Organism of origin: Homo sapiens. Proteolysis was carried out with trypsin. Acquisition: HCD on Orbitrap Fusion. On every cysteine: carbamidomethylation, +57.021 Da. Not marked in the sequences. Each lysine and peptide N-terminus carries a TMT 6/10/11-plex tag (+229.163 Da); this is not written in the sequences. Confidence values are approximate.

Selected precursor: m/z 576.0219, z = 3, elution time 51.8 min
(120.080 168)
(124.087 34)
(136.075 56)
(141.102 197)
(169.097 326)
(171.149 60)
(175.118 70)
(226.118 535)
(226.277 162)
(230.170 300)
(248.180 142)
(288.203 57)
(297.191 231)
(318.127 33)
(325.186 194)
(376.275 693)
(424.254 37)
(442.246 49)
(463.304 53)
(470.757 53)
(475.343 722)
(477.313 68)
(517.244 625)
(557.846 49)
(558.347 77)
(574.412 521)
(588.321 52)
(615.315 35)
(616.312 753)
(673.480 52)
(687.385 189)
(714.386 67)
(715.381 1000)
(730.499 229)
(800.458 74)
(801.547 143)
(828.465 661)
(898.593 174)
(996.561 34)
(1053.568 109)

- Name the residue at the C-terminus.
  Lysine (K).

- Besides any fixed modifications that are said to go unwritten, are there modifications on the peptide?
  None to report.

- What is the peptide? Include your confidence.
  * DGDVVLPAGVVVK | almost certain, 99%

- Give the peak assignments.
  376.275: y1 | 475.343: y2 | 574.412: y3 | 673.480: y4 | 730.499: y5 | 898.593: y7 | 517.244: b3 | 616.312: b4 | 715.381: b5 | 828.465: b6 | 996.561: b8 | 1053.568: b9 | 588.321: a4 | 687.385: a5 | 141.102: int. PA-CO | 169.097: int. PA | 226.118: int. PAG | 325.186: int. PAGV | 424.254: int. PAGVV | 230.170: intact tag

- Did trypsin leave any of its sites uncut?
  Missed sites: 0.

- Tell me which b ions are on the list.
  b3, b4, b5, b6, b8 and b9.